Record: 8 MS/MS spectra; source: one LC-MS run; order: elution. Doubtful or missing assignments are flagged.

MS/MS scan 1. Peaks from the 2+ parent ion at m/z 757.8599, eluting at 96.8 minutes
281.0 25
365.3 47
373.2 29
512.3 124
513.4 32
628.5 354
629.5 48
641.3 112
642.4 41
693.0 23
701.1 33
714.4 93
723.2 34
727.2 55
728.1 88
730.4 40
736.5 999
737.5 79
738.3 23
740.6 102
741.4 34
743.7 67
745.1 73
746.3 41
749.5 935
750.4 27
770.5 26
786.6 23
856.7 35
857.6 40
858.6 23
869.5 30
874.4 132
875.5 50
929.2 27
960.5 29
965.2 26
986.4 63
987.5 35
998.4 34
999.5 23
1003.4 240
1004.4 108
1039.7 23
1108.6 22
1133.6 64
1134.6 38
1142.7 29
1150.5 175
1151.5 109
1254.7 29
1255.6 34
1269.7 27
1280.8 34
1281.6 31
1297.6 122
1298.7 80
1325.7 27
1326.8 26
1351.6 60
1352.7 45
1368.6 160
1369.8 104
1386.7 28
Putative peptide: [Carbamyl]-SETREVEEFFAK - good
Elemental formula: C66H99N17O24
Theoretical neutral mass: 1513.7049 Da
Protein: Adenylosuccinate lyase (purB, P12047)
Marked peaks:
281.0 25 n/a
365.3 47 y3
373.2 29 n/a
512.3 124 y4
513.4 32 y4 isotope
628.5 354 y10(2+)
629.5 48 n/a
641.3 112 y5
642.4 41 y5 isotope
693.0 23 y11(2+)
701.1 33 n/a
714.4 93 n/a
723.2 34 n/a
727.2 55 n/a
728.1 88 n/a
730.4 40 n/a
736.5 999 n/a
737.5 79 n/a
738.3 23 n/a
740.6 102 n/a
741.4 34 n/a
743.7 67 n/a
745.1 73 n/a
746.3 41 n/a
749.5 935 n/a
750.4 27 n/a
770.5 26 n/a
786.6 23 n/a
856.7 35 n/a
857.6 40 n/a
858.6 23 n/a
869.5 30 y7
874.4 132 b7
875.5 50 b7 isotope
929.2 27 n/a
960.5 29 n/a
965.2 26 n/a
986.4 63 b8-NH3
987.5 35 b8-NH3 isotope
998.4 34 y8
999.5 23 y8 isotope
1003.4 240 b8
1004.4 108 b8 isotope
1039.7 23 n/a
1108.6 22 n/a
1133.6 64 n/a
1134.6 38 n/a
1142.7 29 n/a
1150.5 175 b9
1151.5 109 b9 isotope
1254.7 29 n/a
1255.6 34 y10
1269.7 27 n/a
1280.8 34 n/a
1281.6 31 n/a
1297.6 122 b10
1298.7 80 b10 isotope
1325.7 27 n/a
1326.8 26 n/a
1351.6 60 b11-NH3
1352.7 45 b11-NH3 isotope
1368.6 160 b11
1369.8 104 b11 isotope
1386.7 28 n/a

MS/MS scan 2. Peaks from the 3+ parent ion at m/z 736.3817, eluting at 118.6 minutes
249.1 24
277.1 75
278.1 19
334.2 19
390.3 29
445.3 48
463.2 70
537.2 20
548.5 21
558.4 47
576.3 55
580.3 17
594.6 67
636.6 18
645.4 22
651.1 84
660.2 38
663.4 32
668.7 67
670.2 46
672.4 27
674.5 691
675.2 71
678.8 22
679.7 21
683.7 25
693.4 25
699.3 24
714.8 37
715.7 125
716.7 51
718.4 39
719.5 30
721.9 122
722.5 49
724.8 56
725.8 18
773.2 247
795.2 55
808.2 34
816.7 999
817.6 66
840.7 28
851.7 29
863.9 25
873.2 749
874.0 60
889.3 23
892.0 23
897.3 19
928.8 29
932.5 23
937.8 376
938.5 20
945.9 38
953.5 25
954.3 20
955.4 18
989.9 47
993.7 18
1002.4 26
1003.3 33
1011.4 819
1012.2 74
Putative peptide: SVFEISDEINGLATK[Carbamyl]AREGK - tentative
Marked peaks:
249.1 24 n/a
277.1 75 n/a
278.1 19 n/a
334.2 19 b3
390.3 29 n/a
445.3 48 n/a
463.2 70 b4
537.2 20 n/a
548.5 21 n/a
558.4 47 n/a
576.3 55 b5
580.3 17 n/a
594.6 67 n/a
636.6 18 n/a
645.4 22 b6-H2O
651.1 84 y12(2+)
660.2 38 n/a
663.4 32 b6
668.7 67 n/a
670.2 46 n/a
672.4 27 n/a
674.5 691 y18(3+)
675.2 71 n/a
678.8 22 n/a
679.7 21 n/a
683.7 25 n/a
693.4 25 n/a
699.3 24 n/a
714.8 37 n/a
715.7 125 y13(2+)
716.7 51 n/a
718.4 39 n/a
719.5 30 n/a
721.9 122 n/a
722.5 49 n/a
724.8 56 n/a
725.8 18 n/a
773.2 247 y14(2+)
795.2 55 n/a
808.2 34 n/a
816.7 999 y15(2+)
817.6 66 n/a
840.7 28 n/a
851.7 29 n/a
863.9 25 n/a
873.2 749 y16(2+)
874.0 60 n/a
889.3 23 n/a
892.0 23 n/a
897.3 19 n/a
928.8 29 n/a
932.5 23 n/a
937.8 376 y17(2+)
938.5 20 n/a
945.9 38 n/a
953.5 25 n/a
954.3 20 n/a
955.4 18 n/a
989.9 47 n/a
993.7 18 n/a
1002.4 26 n/a
1003.3 33 n/a
1011.4 819 y18(2+)
1012.2 74 n/a

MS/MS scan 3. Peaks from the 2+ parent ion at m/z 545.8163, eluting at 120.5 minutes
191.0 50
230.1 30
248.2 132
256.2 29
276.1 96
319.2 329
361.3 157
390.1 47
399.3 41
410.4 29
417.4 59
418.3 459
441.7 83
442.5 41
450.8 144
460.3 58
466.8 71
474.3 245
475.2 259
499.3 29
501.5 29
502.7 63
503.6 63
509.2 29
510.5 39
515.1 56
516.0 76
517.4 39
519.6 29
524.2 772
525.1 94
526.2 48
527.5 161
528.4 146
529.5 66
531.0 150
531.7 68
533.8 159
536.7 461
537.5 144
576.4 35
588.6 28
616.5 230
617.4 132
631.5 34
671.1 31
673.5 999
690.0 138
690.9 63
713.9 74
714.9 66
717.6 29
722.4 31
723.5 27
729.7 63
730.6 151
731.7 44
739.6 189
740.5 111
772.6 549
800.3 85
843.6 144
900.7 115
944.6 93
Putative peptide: [Carbamyl]-FQVGAALLTK - good
Elemental formula: C50H83N13O14
Theoretical neutral mass: 1089.6182 Da
Marked peaks:
191.0 50 b1
230.1 30 y2-H2O
248.2 132 y2
256.2 29 n/a
276.1 96 n/a
319.2 329 b2
361.3 157 y3
390.1 47 n/a
399.3 41 n/a
410.4 29 n/a
417.4 59 n/a
418.3 459 b3
441.7 83 n/a
442.5 41 n/a
450.8 144 y9(2+)
460.3 58 n/a
466.8 71 n/a
474.3 245 y4
475.2 259 b4
499.3 29 n/a
501.5 29 n/a
502.7 63 n/a
503.6 63 n/a
509.2 29 n/a
510.5 39 n/a
515.1 56 n/a
516.0 76 n/a
517.4 39 n/a
519.6 29 n/a
524.2 772 n/a
525.1 94 n/a
526.2 48 n/a
527.5 161 y5-H2O
528.4 146 n/a
529.5 66 n/a
531.0 150 n/a
531.7 68 n/a
533.8 159 n/a
536.7 461 precursor-H2O(2+)
537.5 144 n/a
576.4 35 n/a
588.6 28 n/a
616.5 230 y6
617.4 132 b6
631.5 34 n/a
671.1 31 n/a
673.5 999 y7
690.0 138 n/a
690.9 63 n/a
713.9 74 n/a
714.9 66 n/a
717.6 29 n/a
722.4 31 n/a
723.5 27 n/a
729.7 63 n/a
730.6 151 b7
731.7 44 b7 isotope
739.6 189 n/a
740.5 111 n/a
772.6 549 y8
800.3 85 n/a
843.6 144 b8
900.7 115 y9
944.6 93 b9

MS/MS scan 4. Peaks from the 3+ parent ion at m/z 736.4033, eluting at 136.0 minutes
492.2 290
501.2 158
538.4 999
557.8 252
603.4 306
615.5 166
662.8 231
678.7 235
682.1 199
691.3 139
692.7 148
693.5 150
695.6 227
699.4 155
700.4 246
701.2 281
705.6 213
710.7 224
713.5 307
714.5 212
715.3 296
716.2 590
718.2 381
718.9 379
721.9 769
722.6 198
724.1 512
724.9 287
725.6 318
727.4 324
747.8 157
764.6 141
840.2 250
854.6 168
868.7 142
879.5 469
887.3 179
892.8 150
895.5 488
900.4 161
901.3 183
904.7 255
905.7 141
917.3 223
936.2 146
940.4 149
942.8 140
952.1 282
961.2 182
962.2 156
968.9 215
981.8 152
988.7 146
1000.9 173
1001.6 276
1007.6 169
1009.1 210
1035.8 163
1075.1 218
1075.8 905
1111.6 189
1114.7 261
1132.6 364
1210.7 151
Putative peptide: [Carbamyl]-TGEGKTLTSTLPVYLNALTGK - speculative; else TGEGK[Carbamyl]TLTSTLPVYLNALTGK - speculative
The doubt is over which residue is modified.
Marked peaks (top candidate):
492.2 290 n/a
501.2 158 n/a
538.4 999 y10(2+)
557.8 252 n/a
603.4 306 y6
615.5 166 b12(2+)
662.8 231 n/a
678.7 235 n/a
682.1 199 n/a
691.3 139 n/a
692.7 148 n/a
693.5 150 n/a
695.6 227 n/a
699.4 155 y7-NH3
700.4 246 n/a
701.2 281 n/a
705.6 213 n/a
710.7 224 n/a
713.5 307 n/a
714.5 212 n/a
715.3 296 n/a
716.2 590 n/a
718.2 381 n/a
718.9 379 n/a
721.9 769 n/a
722.6 198 n/a
724.1 512 n/a
724.9 287 n/a
725.6 318 n/a
727.4 324 n/a
747.8 157 n/a
764.6 141 n/a
840.2 250 n/a
854.6 168 n/a
868.7 142 n/a
879.5 469 y8
887.3 179 n/a
892.8 150 n/a
895.5 488 b17(2+)
900.4 161 n/a
901.3 183 n/a
904.7 255 n/a
905.7 141 n/a
917.3 223 n/a
936.2 146 n/a
940.4 149 n/a
942.8 140 n/a
952.1 282 b18(2+)
961.2 182 n/a
962.2 156 n/a
968.9 215 n/a
981.8 152 n/a
988.7 146 n/a
1000.9 173 n/a
1001.6 276 n/a
1007.6 169 n/a
1009.1 210 n/a
1035.8 163 n/a
1075.1 218 n/a
1075.8 905 y10
1111.6 189 n/a
1114.7 261 n/a
1132.6 364 b11
1210.7 151 n/a

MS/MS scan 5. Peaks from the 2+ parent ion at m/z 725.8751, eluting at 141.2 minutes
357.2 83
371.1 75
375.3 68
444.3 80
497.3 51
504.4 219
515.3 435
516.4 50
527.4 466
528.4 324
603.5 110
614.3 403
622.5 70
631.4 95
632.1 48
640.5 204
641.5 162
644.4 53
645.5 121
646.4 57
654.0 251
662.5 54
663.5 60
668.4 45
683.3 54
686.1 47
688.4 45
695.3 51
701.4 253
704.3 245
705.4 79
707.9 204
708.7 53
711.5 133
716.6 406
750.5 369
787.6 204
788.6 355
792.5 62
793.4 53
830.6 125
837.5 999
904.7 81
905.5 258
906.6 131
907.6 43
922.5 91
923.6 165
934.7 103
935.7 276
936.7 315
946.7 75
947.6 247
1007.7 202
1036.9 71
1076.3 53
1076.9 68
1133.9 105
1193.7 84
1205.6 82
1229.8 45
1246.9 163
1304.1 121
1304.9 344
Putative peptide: [Carbamyl]-TLGEAVSFVEEVK - good
Elemental formula: C64H103N15O23
Theoretical neutral mass: 1449.7351 Da
Protein: Triosephosphate isomerase (tpiA, P27876)
Marked peaks:
357.2 83 n/a
371.1 75 n/a
375.3 68 y3
444.3 80 b4
497.3 51 b5-H2O
504.4 219 y4
515.3 435 b5
516.4 50 b5 isotope
527.4 466 n/a
528.4 324 n/a
603.5 110 y5
614.3 403 b6
622.5 70 n/a
631.4 95 n/a
632.1 48 n/a
640.5 204 n/a
641.5 162 n/a
644.4 53 n/a
645.5 121 n/a
646.4 57 n/a
654.0 251 y12(2+)
662.5 54 n/a
663.5 60 n/a
668.4 45 n/a
683.3 54 n/a
686.1 47 n/a
688.4 45 n/a
695.3 51 n/a
701.4 253 b7
704.3 245 n/a
705.4 79 n/a
707.9 204 n/a
708.7 53 n/a
711.5 133 n/a
716.6 406 precursor-H2O(2+)
750.5 369 y6
787.6 204 n/a
788.6 355 n/a
792.5 62 n/a
793.4 53 n/a
830.6 125 b8-H2O
837.5 999 y7
904.7 81 n/a
905.5 258 n/a
906.6 131 n/a
907.6 43 n/a
922.5 91 n/a
923.6 165 n/a
934.7 103 n/a
935.7 276 n/a
936.7 315 y8
946.7 75 n/a
947.6 247 b9
1007.7 202 y9
1036.9 71 n/a
1076.3 53 n/a
1076.9 68 n/a
1133.9 105 n/a
1193.7 84 y11
1205.6 82 b11
1229.8 45 n/a
1246.9 163 n/a
1304.1 121 n/a
1304.9 344 b12

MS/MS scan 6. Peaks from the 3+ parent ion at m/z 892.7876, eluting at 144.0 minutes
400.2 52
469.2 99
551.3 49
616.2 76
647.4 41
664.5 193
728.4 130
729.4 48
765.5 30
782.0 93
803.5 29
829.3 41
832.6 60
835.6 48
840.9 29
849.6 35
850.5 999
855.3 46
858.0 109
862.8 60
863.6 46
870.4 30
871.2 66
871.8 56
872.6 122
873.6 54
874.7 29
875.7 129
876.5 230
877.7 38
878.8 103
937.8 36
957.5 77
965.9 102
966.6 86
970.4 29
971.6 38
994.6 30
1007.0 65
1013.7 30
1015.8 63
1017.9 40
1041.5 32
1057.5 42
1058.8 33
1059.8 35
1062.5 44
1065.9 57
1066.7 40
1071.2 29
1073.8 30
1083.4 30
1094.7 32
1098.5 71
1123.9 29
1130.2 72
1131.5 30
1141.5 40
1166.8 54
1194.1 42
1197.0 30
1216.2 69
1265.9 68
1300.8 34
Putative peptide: [Carbamyl]-FVQQTVGQMNSINQSVQQAEAVVK - fair
Marked peaks:
400.2 52 b3-H2O
469.2 99 n/a
551.3 49 n/a
616.2 76 n/a
647.4 41 b5
664.5 193 n/a
728.4 130 b6-H2O
729.4 48 n/a
765.5 30 n/a
782.0 93 n/a
803.5 29 b7
829.3 41 n/a
832.6 60 n/a
835.6 48 n/a
840.9 29 n/a
849.6 35 n/a
850.5 999 n/a
855.3 46 n/a
858.0 109 n/a
862.8 60 n/a
863.6 46 n/a
870.4 30 n/a
871.2 66 n/a
871.8 56 n/a
872.6 122 y8
873.6 54 n/a
874.7 29 n/a
875.7 129 n/a
876.5 230 n/a
877.7 38 n/a
878.8 103 n/a
937.8 36 n/a
957.5 77 n/a
965.9 102 y18(2+)
966.6 86 n/a
970.4 29 n/a
971.6 38 y9
994.6 30 n/a
1007.0 65 n/a
1013.7 30 n/a
1015.8 63 n/a
1017.9 40 n/a
1041.5 32 n/a
1057.5 42 n/a
1058.8 33 n/a
1059.8 35 n/a
1062.5 44 b9
1065.9 57 n/a
1066.7 40 n/a
1071.2 29 n/a
1073.8 30 n/a
1083.4 30 n/a
1094.7 32 n/a
1098.5 71 n/a
1123.9 29 n/a
1130.2 72 y21(2+)
1131.5 30 n/a
1141.5 40 n/a
1166.8 54 n/a
1194.1 42 y22(2+)
1197.0 30 n/a
1216.2 69 n/a
1265.9 68 n/a
1300.8 34 y12

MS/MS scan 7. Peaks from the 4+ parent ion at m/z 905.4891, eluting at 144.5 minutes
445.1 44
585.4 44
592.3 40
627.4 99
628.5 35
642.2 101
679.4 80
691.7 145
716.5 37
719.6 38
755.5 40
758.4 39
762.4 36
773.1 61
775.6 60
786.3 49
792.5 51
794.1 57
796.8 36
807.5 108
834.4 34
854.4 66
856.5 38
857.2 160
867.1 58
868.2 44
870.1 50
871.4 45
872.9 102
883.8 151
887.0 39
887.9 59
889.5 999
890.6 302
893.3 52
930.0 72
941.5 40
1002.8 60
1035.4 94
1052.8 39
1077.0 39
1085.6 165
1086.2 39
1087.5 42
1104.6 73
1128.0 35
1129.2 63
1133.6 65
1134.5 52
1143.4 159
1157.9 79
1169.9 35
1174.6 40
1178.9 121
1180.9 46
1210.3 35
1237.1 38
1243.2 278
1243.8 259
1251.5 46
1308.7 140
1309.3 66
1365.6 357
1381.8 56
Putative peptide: LANVARQTEDAIVYSVKPLTDAEMLPLSQVFAK as its M+1 isotope - firm
Elemental formula: C162H265N41O50S
Theoretical neutral mass: 3616.9175 Da
Protein: ATP synthase subunit delta (atpH, P37811)
Marked peaks:
445.1 44 n/a
585.4 44 n/a
592.3 40 y5
627.4 99 n/a
628.5 35 n/a
642.2 101 b12(2+)
679.4 80 y6
691.7 145 b13(2+)
716.5 37 n/a
719.6 38 n/a
755.5 40 n/a
758.4 39 n/a
762.4 36 n/a
773.1 61 n/a
775.6 60 n/a
786.3 49 n/a
792.5 51 y7
794.1 57 n/a
796.8 36 n/a
807.5 108 b15-H2O(2+)
834.4 34 n/a
854.4 66 b8
856.5 38 n/a
857.2 160 b16-H2O(2+)
867.1 58 n/a
868.2 44 n/a
870.1 50 n/a
871.4 45 n/a
872.9 102 b24(3+)
883.8 151 n/a
887.0 39 n/a
887.9 59 n/a
889.5 999 y8
890.6 302 y8 isotope
893.3 52 n/a
930.0 72 b17(2+)
941.5 40 n/a
1002.8 60 n/a
1035.4 94 b19(2+)
1052.8 39 n/a
1077.0 39 n/a
1085.6 165 b20(2+) or b30(3+)
1086.2 39 n/a
1087.5 42 n/a
1104.6 73 n/a
1128.0 35 n/a
1129.2 63 n/a
1133.6 65 y10
1134.5 52 y10 isotope
1143.4 159 b21(2+)
1157.9 79 n/a
1169.9 35 n/a
1174.6 40 n/a
1178.9 121 b22(2+)
1180.9 46 n/a
1210.3 35 n/a
1237.1 38 n/a
1243.2 278 b23(2+)
1243.8 259 n/a
1251.5 46 n/a
1308.7 140 b24(2+)
1309.3 66 n/a
1365.6 357 b25(2+)
1381.8 56 b13

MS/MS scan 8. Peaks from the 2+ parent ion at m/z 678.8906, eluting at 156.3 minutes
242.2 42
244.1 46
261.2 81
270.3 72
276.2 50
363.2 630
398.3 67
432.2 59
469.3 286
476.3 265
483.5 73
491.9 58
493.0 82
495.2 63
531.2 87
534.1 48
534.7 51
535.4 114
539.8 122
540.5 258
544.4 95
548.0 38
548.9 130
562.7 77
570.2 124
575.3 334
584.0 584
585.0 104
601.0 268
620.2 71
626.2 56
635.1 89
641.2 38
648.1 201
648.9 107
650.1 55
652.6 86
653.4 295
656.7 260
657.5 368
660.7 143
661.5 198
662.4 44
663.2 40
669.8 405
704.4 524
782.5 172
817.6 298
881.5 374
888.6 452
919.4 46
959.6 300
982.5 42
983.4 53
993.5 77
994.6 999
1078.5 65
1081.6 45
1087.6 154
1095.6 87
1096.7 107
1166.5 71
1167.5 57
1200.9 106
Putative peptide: [Carbamyl]-ILQAAIEVISEK - good
Elemental formula: C60H105N15O20
Theoretical neutral mass: 1355.7660 Da
Protein: Uncharacterized HTH-type transcriptional regulator YvdT (yvdT, O07001)
Marked peaks:
242.2 42 a2
244.1 46 n/a
261.2 81 n/a
270.3 72 b2
276.2 50 y2
363.2 630 y3
398.3 67 b3
432.2 59 n/a
469.3 286 b4
476.3 265 y4
483.5 73 n/a
491.9 58 n/a
493.0 82 n/a
495.2 63 n/a
531.2 87 n/a
534.1 48 n/a
534.7 51 n/a
535.4 114 y10-H2O(2+)
539.8 122 n/a
540.5 258 b5
544.4 95 y10(2+)
548.0 38 n/a
548.9 130 n/a
562.7 77 n/a
570.2 124 n/a
575.3 334 y5
584.0 584 n/a
585.0 104 n/a
601.0 268 y11(2+)
620.2 71 n/a
626.2 56 n/a
635.1 89 n/a
641.2 38 n/a
648.1 201 n/a
648.9 107 n/a
650.1 55 n/a
652.6 86 n/a
653.4 295 b6
656.7 260 n/a
657.5 368 n/a
660.7 143 n/a
661.5 198 n/a
662.4 44 n/a
663.2 40 n/a
669.8 405 precursor-H2O(2+)
704.4 524 y6
782.5 172 b7
817.6 298 y7
881.5 374 b8
888.6 452 y8
919.4 46 n/a
959.6 300 y9
982.5 42 n/a
983.4 53 n/a
993.5 77 n/a
994.6 999 b9
1078.5 65 n/a
1081.6 45 b10
1087.6 154 y10
1095.6 87 n/a
1096.7 107 n/a
1166.5 71 n/a
1167.5 57 n/a
1200.9 106 n/a

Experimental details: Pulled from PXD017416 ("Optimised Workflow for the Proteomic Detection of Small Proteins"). In terms of species, the sample is from Bacillus subtilis subsp. subtilis str. 168. Sample details: strain: 168 trp+; material: cells; extract: Lys-C digest; method: LTQ Orbitrap Elite, CID. Fragmentation by CID. Fragment masses are of low resolution, good to about 0.5 m/z.